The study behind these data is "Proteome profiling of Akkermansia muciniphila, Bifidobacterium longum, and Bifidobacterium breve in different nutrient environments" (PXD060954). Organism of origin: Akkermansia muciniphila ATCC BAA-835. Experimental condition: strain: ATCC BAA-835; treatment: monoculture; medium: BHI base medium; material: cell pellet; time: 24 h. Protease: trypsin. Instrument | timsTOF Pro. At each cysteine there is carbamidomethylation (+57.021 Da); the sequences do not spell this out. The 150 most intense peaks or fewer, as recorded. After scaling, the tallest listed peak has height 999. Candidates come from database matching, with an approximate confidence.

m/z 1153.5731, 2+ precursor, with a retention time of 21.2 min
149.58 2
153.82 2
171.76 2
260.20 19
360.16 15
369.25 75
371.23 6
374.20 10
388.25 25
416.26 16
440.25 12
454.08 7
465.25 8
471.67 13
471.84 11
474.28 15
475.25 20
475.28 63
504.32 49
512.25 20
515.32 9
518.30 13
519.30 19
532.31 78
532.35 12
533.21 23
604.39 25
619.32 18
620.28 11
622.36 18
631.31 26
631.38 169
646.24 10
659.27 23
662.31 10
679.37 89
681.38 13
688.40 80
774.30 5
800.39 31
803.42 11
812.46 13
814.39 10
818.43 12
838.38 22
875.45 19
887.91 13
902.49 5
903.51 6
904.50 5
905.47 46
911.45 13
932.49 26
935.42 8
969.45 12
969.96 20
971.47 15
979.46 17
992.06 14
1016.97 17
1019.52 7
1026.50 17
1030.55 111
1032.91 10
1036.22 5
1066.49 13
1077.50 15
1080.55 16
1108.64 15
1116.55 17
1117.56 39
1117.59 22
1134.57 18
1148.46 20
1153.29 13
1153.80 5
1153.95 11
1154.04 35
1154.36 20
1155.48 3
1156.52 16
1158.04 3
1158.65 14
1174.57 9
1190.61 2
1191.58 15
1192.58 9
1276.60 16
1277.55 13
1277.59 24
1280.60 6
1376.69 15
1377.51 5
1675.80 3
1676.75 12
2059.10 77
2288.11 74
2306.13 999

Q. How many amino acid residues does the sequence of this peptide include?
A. It has 21 residues.

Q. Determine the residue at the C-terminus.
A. Lysine, K.

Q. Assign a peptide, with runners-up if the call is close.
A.
  ALALYVGDQVCPNPEGFSQLK | near certain

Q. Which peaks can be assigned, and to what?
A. 260.20 y2 | 388.25 y3 | 475.28 y4 | 622.36 y5 | 679.37 y6 | 905.47 y8 | 1019.52 y9 | 1116.55 y10 | 1276.60 y11 | 838.38 y15++ | 887.91 y16++ | 969.45 y17++ | 369.25 b4 | 532.31 b5 | 631.38 b6 | 688.40 b7 | 803.42 b8 | 1030.55 b10 | 371.23 y3-NH3 | 1016.97 y18-H2O++ | 504.32 a5 | 2306.13 precursor | 969.96 y17++ iso1 | 1277.59 y11 iso1

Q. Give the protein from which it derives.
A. Serine hydroxymethyltransferase (glyA, B2UM06), residues 532 to 552.

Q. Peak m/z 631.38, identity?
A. m/z 631.38, ion b6, the first 6 residues (ALALYV), charge 1+.

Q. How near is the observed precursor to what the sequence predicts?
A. With a calculated m/z of 1153.5779, the error comes to -4.2 ppm.

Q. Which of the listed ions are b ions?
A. b4, b5, b6, b7, b8 and b10.